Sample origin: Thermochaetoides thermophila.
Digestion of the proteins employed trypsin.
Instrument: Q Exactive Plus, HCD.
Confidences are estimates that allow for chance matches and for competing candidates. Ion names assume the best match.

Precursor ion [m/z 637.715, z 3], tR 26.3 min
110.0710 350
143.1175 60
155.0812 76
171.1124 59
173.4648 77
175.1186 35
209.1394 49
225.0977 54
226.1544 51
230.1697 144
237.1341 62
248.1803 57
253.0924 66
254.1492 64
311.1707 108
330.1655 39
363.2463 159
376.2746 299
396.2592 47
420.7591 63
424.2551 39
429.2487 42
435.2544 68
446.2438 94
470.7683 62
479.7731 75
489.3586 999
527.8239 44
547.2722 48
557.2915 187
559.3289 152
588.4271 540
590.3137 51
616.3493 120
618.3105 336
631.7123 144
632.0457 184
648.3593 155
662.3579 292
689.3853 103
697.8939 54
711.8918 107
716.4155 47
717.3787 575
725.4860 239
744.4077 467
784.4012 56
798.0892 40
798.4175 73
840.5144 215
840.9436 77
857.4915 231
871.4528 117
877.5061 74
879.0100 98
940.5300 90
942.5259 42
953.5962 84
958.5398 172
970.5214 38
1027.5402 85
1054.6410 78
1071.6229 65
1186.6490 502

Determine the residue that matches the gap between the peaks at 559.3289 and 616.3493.
Here the gap is 57.0204, a match for glycine (G) with its residue mass of 57.0215.

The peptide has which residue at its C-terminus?
K, that is, lysine.

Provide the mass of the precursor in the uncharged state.
Evaluating 3 × (m/z − 1.00728) gives 1910.123 Da.

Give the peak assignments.
Imm-H 110.07, IG-CO internal 143.12, IG internal 171.11, HV-CO internal 209.14, DH-CO internal 225.10, tag ion 230.17, HV internal 237.13, DH internal 253.09, TLD internal 330.17, y4++ 363.25, y1+ 376.27, y5++ 420.76, b2+ 446.24, y2+ 489.36, y7++ 527.82, b3+ 559.33, y3+ 588.43, b4+ 616.35, prec-H2O+++ 631.71, prec-H2O+++ M+1 632.05, b10++ 662.36, b11++ 711.89, a5+ 716.42, y4+ 725.49, b5+ 744.41, y5+ 840.51, b6+ 857.49, b7-H2O+ 940.53, y6+ 953.60, b7+ 958.54, y7+ 1054.64, b8+ 1071.62, b9+ 1186.65

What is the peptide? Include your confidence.
[+229.1629]-SEIGQLTLDHVLK[+229.1629], probability 99%
Further peaks fit a co-eluting peptide: [+229.1629]-EMGAVPGVGLD, 2+, precursor 637.34. Ions: b3+ 547.27, y6+ 557.29, b4+ 618.31, b5+ 717.38, b7+ 871.45, b8+ 970.52, b9+ 1027.54